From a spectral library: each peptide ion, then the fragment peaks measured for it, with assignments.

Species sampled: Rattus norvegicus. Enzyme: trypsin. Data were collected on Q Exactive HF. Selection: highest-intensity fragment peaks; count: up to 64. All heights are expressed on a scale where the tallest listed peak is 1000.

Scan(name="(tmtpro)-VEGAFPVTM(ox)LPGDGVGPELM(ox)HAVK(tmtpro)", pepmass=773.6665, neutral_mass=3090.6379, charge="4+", peaks={110.0713: (53, "imm H"), 120.0808: (165, "imm F"), 167.0815: 37, 169.1335: (85, "PV-CO internal"), 197.1285: (37, "PV internal"), 214.0533: 26, 230.1702: 31, 231.0799: (29, "TM(ox)-H2O internal"), 249.0904: (72, "TM(ox) internal"), 270.1086: (36, "PGD internal"), 280.1657: (198, "PVT-H2O internal"), 298.1762: (62, "PVT internal"), 305.2145: (32, "intact tag"), 323.2249: 28, 327.1303: (52, "PGDG internal"), 362.1744: (24, "TM(ox)L internal"), 398.2037: 51, 404.2829: (50, "b1"), 426.1986: (28, "PGDGV internal"), 427.2008: 52, 445.2116: (47, "PVTM(ox) internal"), 451.3200: (145, "y1"), 550.3885: (120, "y2"), 558.2958: (24, "PVTM(ox)L internal"), 621.4259: (126, "y3"), 633.3895: (45, "a4"), 661.3844: (351, "b4"), 709.3160: 25, 758.4848: (142, "y4"), 780.4581: (103, "a5"), 807.4507: 40, 808.4526: (1000, "b5"), 822.3989: 25, 841.5220: (65, "y5-CH4SO"), 905.5061: (51, "b6"), 905.5143: (42, "y5"), 954.6049: (30, "y6-CH4SO"), 976.5803: (28, "a7"), 1004.5747: (150, "b7"), 1065.6431: 41, 1087.6123: (66, "b8-H2O"), 1105.6239: (54, "b8"), 1113.5334: 27, 1177.5308: 21, 1179.6904: 85, 1237.7231: (138, "y9-CH4SO"), 1244.7008: (69, "y8"), 1252.6580: (22, "b9"), 1301.7219: (169, "y9"), 1393.8132: (68, "y11-CH4SO"), 1400.7885: (24, "y10"), 1457.8113: (84, "y11"), 1502.7775: 47, 1508.7990: 46, 1508.8408: (22, "y12-CH4SO"), 1565.8622: (50, "y13-CH4SO"), 1571.7917: 46, 1629.8593: (60, "y13"), 1644.9045: 37, 1662.9135: (390, "y14-CH4SO"), 1708.9008: (46, "y14-H2O"), 1726.9115: (444, "y14"), 1775.9982: (32, "y15-CH4SO"), 1839.9940: (31, "y15")})
Confidence in the match: secure, 99%

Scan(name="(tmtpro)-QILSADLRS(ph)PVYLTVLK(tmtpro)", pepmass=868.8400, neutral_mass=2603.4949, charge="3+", peaks={110.0711: 445, 120.0807: 373, 136.0756: (440, "imm Y"), 138.0549: 134, 155.0813: 96, 159.0916: 109, 167.0814: 101, 169.1334: 151, 175.1188: 161, 183.1493: 85, 199.1075: 106, 204.0862: 93, 212.1028: 104, 226.1184: 119, 227.1027: 121, 228.1340: 329, 230.1700: 294, 232.1767: 86, 233.1801: 106, 253.1296: 89, 266.1498: 87, 270.1449: 175, 305.2142: (316, "intact tag"), 310.1393: 87, 323.2245: 180, 328.1500: 85, 348.2564: 184, 388.2876: 189, 428.2250: 171, 433.2719: (239, "b1"), 451.3194: (944, "y1"), 508.3405: 90, 546.3568: (166, "b2"), 564.4026: (445, "y2"), 659.4398: (94, "b3"), 663.4727: (95, "y3"), 748.0649: 93, 762.4124: 95, 764.5180: (214, "y4"), 768.9268: 104, 788.0002: (243, "y11-H3PO4^2"), 850.4505: 87, 864.4547: (85, "b12^2"), 876.9561: 103, 877.6027: (156, "y5"), 922.5318: (92, "b14-H3PO4^2"), 932.5369: (483, "b6"), 1201.7208: (245, "b8"), 1236.7861: (211, "y8"), 1270.7419: (386, "b9-H3PO4"), 1374.7310: 182, 1580.7789: 245, 1580.8623: 157, 1593.0061: 216, 1672.9691: (313, "y11"), 1695.8820: 133, 1853.9552: 202, 2345.3833: 259, 2349.4001: 1000, 2367.4062: 391, 2443.3564: 142, 2505.5195: 859, 2523.5308: 629, 2603.4956: 999})
Confidence in the match: secure, 99%